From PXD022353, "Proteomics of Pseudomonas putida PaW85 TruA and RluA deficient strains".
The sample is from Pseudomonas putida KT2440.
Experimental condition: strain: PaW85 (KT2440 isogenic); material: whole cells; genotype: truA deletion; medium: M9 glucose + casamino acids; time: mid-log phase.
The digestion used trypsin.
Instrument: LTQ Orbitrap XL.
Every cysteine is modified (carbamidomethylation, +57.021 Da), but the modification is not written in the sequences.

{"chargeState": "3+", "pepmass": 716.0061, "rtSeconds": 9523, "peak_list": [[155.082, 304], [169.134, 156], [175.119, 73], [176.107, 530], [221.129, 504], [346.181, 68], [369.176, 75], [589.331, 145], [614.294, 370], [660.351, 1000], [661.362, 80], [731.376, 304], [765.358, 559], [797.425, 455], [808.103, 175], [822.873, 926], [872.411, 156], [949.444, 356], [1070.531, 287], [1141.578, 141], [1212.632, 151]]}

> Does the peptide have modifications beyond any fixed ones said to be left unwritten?
Nope.

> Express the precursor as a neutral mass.
2144.996 Da; that is (m/z − 1.00728) times 3.

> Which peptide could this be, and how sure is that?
{"FTGPVDGMEAASWHASEVVR": 0.99}

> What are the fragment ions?
175.119  y1+ +R
589.331  y5+
797.425  y7+ +HA
1070.531  y9+ +SW
1141.578  y10+ +A
1212.632  y11+ +A
765.358  y14++ +GME
872.411  y16++ +VD
614.294  y17+++ +P
949.444  y18++ +G
822.873  b16++
221.129  a2+
155.082  GP internal
369.176  GPVD internal